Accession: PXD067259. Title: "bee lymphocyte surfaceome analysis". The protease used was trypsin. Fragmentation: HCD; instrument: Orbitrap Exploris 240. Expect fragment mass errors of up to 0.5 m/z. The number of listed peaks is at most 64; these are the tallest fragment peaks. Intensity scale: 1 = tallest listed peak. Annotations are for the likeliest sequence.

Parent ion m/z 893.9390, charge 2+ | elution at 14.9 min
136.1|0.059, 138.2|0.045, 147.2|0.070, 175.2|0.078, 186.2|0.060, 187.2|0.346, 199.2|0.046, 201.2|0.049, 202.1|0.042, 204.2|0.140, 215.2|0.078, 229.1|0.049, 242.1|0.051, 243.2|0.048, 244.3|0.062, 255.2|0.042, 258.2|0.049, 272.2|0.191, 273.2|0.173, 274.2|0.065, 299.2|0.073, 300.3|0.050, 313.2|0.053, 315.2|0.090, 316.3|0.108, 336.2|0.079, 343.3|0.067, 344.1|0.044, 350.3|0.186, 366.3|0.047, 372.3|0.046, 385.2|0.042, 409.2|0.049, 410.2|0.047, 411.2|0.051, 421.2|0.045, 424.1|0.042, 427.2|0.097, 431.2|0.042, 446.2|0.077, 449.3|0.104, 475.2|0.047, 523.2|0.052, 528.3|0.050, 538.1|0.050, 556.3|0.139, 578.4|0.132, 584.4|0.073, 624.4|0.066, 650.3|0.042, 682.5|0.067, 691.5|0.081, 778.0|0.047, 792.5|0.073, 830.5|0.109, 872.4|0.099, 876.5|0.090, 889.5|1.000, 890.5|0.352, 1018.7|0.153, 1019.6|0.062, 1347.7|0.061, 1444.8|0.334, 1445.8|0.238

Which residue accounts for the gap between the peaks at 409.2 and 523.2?
Subtraction gives 114.0, which matches the residue mass of asparagine (N) (114.0).

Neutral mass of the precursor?
A neutral mass of 1785.863 Da follows from (m/z − 1.00728) × 2.

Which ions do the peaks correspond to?
ion	m/z
y1 +R	175.2
y3 +YA	409.2
y4 +N	523.2
y7 +PAT	792.5
y8 +P	889.5
y9 +E	1018.7
y12 +SNQ	1347.7
y13 +P	1444.8
b2 +TL	215.2
b3 +Q	343.3
y2-NH3	229.1
y8-NH3	872.4
a2	187.2
a3	315.2
imm Y	136.1
y8 iso1	890.5
y9 iso1	1019.6
y13 iso1	1445.8

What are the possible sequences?
TLQPSNQEPPATNYAR
Confidence in the match: very high, 99%
Alternatives: -

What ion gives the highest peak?
The peak at m/z 889.5 is y8: the last 8 residues (PPATNYAR), charge 1+.

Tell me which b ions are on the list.
b2 and b3.